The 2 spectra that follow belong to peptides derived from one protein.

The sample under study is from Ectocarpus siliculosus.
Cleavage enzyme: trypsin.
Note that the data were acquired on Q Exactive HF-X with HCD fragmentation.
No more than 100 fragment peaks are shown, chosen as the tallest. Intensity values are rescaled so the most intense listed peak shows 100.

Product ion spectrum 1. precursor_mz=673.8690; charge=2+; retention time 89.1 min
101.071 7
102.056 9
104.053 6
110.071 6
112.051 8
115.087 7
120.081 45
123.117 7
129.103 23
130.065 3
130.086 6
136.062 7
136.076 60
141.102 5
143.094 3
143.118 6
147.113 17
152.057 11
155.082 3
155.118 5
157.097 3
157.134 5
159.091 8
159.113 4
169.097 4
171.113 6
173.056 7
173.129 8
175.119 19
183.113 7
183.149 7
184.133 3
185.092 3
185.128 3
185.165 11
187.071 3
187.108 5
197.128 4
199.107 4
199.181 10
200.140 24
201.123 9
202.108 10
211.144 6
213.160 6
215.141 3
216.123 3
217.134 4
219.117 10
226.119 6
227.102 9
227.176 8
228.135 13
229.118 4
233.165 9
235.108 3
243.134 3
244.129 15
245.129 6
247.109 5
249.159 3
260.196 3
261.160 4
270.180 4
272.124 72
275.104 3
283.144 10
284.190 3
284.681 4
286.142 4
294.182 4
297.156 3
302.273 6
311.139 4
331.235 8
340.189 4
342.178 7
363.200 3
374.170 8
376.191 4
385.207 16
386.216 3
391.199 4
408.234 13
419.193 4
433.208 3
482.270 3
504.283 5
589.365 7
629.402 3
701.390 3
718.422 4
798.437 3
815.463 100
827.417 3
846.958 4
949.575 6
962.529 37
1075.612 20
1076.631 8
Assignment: DGVLFPELLTSR (99%)
Annotated peaks: 102.056 [immonium E] | 120.081 [immonium F] | 173.056 [b2] | 175.119 [y1] | 244.129 [a3] | 245.129 [y2-NH3] | 270.180 [internal GVL] | 272.124 [b3] | 340.189 [internal PEL] | 363.200 [y3] | 374.170 [internal FPE] | 385.207 [b4] | 408.234 [y7^2] | 589.365 [y5] | 701.390 [y6-NH3] | 798.437 [y7-NH3] | 815.463 [y7] | 962.529 [y8] | 1075.612 [y9]

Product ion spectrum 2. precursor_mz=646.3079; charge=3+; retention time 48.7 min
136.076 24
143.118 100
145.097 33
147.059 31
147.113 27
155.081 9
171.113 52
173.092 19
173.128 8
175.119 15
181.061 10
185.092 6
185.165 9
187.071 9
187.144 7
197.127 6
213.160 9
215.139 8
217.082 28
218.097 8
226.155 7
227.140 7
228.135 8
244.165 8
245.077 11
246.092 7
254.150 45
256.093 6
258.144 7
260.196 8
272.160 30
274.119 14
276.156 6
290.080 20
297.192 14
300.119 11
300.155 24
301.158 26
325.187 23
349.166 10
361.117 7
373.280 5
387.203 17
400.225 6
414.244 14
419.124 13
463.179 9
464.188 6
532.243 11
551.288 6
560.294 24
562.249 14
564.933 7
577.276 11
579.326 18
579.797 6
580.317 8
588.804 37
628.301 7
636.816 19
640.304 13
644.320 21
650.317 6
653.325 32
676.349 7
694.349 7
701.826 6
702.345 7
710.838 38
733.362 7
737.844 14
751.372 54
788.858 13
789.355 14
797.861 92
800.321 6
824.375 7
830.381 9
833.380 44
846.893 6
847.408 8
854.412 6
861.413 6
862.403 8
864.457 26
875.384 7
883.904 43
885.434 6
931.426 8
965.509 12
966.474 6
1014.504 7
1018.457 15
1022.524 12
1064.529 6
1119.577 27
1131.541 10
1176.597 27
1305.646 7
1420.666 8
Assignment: GLTAC(+71.04)DEGPGTIGDRFEK (90%)
Annotated peaks: 143.118 [a2] | 145.097 [internal TA-CO] | 147.113 [y1] | 155.081 [internal GP] | 171.113 [b2] | 173.092 [internal TA] | 187.071 [internal EG] | 187.144 [internal LT-CO] | 197.127 [internal LT-H2O] | 215.139 [internal LT] | 217.082 [internal DE-CO] | 218.097 [internal AC(+71.04)-CO] | 244.165 [a3] | 245.077 [internal DE] | 246.092 [internal AC(+71.04)] | 254.150 [b3-H2O] | 258.144 [y2-H2O] | 272.160 [b3] | 276.156 [y2] | 290.080 [internal C(+71.04)D] | 325.187 [b4-H2O] | 361.117 [internal AC(+71.04)D] | 419.124 [internal C(+71.04)DE] | 551.288 [y10-H2O^2] | 560.294 [y10^2] | 579.326 [y4] | 579.797 [y11-H2O^2] | 588.804 [y11^2] | 640.304 [precursor-H2O^3] | 644.320 [y12-H2O^2] | 653.325 [y12^2] | 694.349 [y5] | 701.826 [y13-H2O^2] | 710.838 [y13^2] | 733.362 [y6-H2O] | 751.372 [y6] | 788.858 [y14-H2O^2] | 789.355 [y14-NH3^2] | 797.861 [y14^2] | 800.321 [b8-H2O] | 824.375 [y15-H2O^2] | 833.380 [y15^2] | 864.457 [y7] | 875.384 [y16-NH3^2] | 883.904 [y16^2] | 965.509 [y8] | 1022.524 [y9] | 1119.577 [y10] | 1176.597 [y11] | 1305.646 [y12] | 1420.666 [y13]

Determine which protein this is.
fructose-bisphosphate aldolase (FBA1, D7FPZ7).

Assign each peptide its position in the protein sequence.
GLTACDEGPGTIGDRFEK (84-101), DGVLFPELLTSR (144-155).

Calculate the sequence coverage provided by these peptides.
30 of 413 residues, which is 7%.